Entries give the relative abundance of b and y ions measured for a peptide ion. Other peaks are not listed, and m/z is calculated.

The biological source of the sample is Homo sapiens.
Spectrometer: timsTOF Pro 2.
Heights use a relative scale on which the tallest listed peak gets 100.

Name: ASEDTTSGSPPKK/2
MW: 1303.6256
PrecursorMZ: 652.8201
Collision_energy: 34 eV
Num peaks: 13
372.261 58 y3
403.146 77 b4
469.313 75 y4
556.345 55 y5
613.367 61 y6
692.273 100 b7
700.399 58 y7
749.295 65 b8
801.446 26 y8
836.327 19 b9
902.494 16 y9
1017.521 51 y10
1146.564 82 y11

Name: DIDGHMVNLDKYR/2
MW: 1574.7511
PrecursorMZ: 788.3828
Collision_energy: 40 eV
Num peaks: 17
338.182 52 y2
344.145 31 b3
466.277 49 y3
538.226 56 b5
581.304 47 y4
669.266 81 b6
694.388 20 y5
768.334 24 b7
808.431 81 y6
882.377 9 b8
907.500 94 y7
995.461 41 b9
1038.540 56 y8
1110.488 100 b10
1175.599 20 y9
1232.620 9 y10
1347.647 28 y11

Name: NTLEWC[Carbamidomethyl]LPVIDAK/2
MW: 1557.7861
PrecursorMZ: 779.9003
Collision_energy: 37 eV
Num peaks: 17
216.098 10 b2
218.150 14 y2
329.182 65 b3
333.177 33 y3
446.261 49 y4
458.225 61 b4
545.329 5 y5
642.382 100 y6
644.304 10 b5
755.466 50 y7
804.334 10 b6
915.497 40 y8
1014.471 6 b8
1101.576 49 y9
1113.540 6 b9
1230.619 39 y10
1343.703 26 y11

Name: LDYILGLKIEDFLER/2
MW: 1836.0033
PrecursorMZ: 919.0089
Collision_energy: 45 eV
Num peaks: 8
392.182 41 b3
505.266 42 b4
564.314 49 y4
675.371 100 b6
921.468 19 y7
1049.563 42 y8
1219.668 19 y10
1332.752 22 y11

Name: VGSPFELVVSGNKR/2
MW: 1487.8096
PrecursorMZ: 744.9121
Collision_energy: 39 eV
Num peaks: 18
244.129 13 b3
303.214 7 y2
341.182 14 b4
474.278 12 y4
488.250 9 b5
561.310 85 y5
617.293 12 b6
660.379 92 y6
730.377 31 b7
759.447 100 y7
829.445 18 b8
872.531 29 y8
928.514 7 b9
1001.574 32 y9
1148.642 11 y10
1186.610 18 b12
1245.695 7 y11
1332.727 7 y12

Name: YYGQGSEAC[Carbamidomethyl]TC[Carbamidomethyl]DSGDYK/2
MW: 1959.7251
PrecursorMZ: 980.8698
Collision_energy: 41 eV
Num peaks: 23
310.176 100 y2
327.134 59 b2
384.155 46 b3
425.203 61 y3
482.225 87 y4
512.214 91 b4
569.257 74 y5
656.267 46 b6
684.284 48 y6
785.310 50 b7
844.314 50 y7
856.347 44 b8
945.362 19 y8
1016.378 20 b9
1105.392 24 y9
1176.430 91 y10
1305.472 22 y11
1392.504 67 y12
1449.526 44 y13
1479.515 22 b13
1536.537 24 b14
1577.584 19 y14
1634.606 19 y15

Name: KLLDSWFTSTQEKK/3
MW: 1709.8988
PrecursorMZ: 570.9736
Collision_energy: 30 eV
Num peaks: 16
242.186 67 b2
355.270 32 b3
360.698 44 y6^2
532.309 43 y4
557.329 12 b5
633.357 100 y5
654.335 59 b11^2
678.825 29 y11^2
720.389 66 y6
735.367 13 y12^2
743.409 37 b6
821.436 44 y7
890.477 43 b7
968.505 54 y8
1078.557 13 b9
1356.643 55 y11